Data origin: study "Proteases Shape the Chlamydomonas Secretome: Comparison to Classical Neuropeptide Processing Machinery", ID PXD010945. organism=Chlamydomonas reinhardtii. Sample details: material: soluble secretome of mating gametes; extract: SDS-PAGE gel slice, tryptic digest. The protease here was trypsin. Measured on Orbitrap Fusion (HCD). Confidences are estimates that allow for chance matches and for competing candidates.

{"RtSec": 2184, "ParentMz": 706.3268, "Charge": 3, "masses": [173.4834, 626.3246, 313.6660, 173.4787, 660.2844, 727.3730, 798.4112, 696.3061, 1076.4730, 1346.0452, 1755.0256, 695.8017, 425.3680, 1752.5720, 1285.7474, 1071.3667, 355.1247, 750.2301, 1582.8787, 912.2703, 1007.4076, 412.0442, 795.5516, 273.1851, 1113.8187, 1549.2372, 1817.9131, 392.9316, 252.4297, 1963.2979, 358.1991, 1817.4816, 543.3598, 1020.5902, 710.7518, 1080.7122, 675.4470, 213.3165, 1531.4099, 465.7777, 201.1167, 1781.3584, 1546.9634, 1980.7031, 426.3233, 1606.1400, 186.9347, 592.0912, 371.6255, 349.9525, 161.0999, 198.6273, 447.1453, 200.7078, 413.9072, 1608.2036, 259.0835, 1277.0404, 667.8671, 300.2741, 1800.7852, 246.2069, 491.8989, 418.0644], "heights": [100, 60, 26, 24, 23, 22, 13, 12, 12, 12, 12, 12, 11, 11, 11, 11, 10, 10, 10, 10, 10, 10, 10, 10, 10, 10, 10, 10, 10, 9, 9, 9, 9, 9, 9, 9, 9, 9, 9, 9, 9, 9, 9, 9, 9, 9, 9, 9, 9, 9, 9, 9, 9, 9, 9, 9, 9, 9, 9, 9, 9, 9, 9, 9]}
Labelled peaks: 313.6660 y5^2; 626.3246 y5; 660.2844 b13^2; 695.8017 b14^2; 696.3061 b14^2 M+1; 727.3730 y6; 798.4112 y7; 1076.4730 b11
Proposed peptide: ASHDHAAGSIEQDATPPQER
Confidence: 60%
Competing matches: none of these (prob. 40%)
Observed mass: 2115.959 Da